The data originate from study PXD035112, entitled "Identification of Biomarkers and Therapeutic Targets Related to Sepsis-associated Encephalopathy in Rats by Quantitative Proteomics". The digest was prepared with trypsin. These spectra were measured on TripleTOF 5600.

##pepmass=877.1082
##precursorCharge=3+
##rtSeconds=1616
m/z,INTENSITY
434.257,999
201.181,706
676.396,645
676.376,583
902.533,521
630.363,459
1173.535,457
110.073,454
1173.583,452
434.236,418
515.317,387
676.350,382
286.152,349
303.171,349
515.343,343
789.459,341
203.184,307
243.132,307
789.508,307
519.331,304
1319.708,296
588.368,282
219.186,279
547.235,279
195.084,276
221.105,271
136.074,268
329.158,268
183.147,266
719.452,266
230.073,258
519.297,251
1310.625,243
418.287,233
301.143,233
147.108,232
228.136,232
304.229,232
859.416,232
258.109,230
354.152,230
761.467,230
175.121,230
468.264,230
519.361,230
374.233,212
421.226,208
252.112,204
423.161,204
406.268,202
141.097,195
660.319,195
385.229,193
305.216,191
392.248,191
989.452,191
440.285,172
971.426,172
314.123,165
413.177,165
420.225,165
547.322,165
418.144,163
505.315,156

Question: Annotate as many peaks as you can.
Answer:
y1: 175.12
y5: 630.36
y7: 859.42
y10: 1173.54
y11: 1310.63
b1: 434.26
b3: 676.38
b4: 789.46
b5: 902.53
b8: 1319.71
y2-NH3: 286.15
y8-NH3: 971.43
a1: 406.27
a4: 761.47
Imm-H: 110.07

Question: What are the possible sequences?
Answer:
1) [iTRAQ8plex]-EIELLC[Carbamidomethyl]QEHGQENDDLVQR 99%

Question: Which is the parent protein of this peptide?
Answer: Microtubule-associated protein RP/EB family member 2 (Mapre2, Q3B8Q0), residues 273 to 291; the same sequence is also encoded elsewhere (other genes: 1).

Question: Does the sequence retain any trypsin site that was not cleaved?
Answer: No missed sites.